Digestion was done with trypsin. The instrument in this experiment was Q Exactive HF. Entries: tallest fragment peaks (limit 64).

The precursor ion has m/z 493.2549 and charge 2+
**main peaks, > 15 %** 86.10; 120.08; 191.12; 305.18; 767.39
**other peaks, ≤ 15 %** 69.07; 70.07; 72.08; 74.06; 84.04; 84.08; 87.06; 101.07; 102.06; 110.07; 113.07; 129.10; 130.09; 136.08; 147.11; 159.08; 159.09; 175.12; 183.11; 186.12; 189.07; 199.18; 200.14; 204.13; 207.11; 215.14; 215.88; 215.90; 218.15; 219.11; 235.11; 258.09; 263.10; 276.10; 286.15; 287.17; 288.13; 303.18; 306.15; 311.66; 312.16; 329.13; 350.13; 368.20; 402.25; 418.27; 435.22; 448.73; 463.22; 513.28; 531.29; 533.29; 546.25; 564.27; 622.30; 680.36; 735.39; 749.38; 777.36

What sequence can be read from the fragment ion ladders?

Precursor m/z = 493.2549, charge = 2+, neutral mass = 984.495 Da.

y series from the C-terminal end, starting value H2O + H+ (19.018):
y1 147.11: +128.09 = K
y2 204.13: +57.02 = G
y3 305.18: +101.05 = T
y4 418.27: +113.09 = L/I
y5 533.29: +115.02 = D
y6 680.36: +147.07 = F
y7 767.39: +87.03 = S
Between the last y ion and the whole peptide (MH+): 218.11 = a gap that fits A + F (order open)

Starting from a proton (1.007), the b series reads from the N-terminus:
b2 219.11: +218.10 = a gap that fits A + F (order open)
b3 306.15: +87.04 = S

What the steps support is <218.10>SFDLTGK; they leave the rest open. Each L may be isoleucine.

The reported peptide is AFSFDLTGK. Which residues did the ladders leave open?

Gap 218.10 -> AF (218.106)
The whole peptide comes to 984.492 Da, against 984.495 measured.

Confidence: confident, 99%
Fragment ions:
74.06 → T immonium
84.08 → K-NH3 immonium
86.10 → L/I immonium
120.08 → F immonium
129.10 → y1-H2O
130.09 → y1-NH3
147.11 → y1
159.08 → internal TG
186.12 → y2-H2O
191.12 → a2
204.13 → y2
207.11 → internal FS-CO
215.14 → internal LT
219.11 → b2
235.11 → internal FS
263.10 → internal FD
287.17 → y3-H2O
288.13 → b3-H2O
305.18 → y3
306.15 → b3
350.13 → internal SFD
418.27 → y4
448.73 → y8-H2O++
463.22 → internal SFDL
533.29 → y5
680.36 → y6
749.38 → y7-H2O
767.39 → y7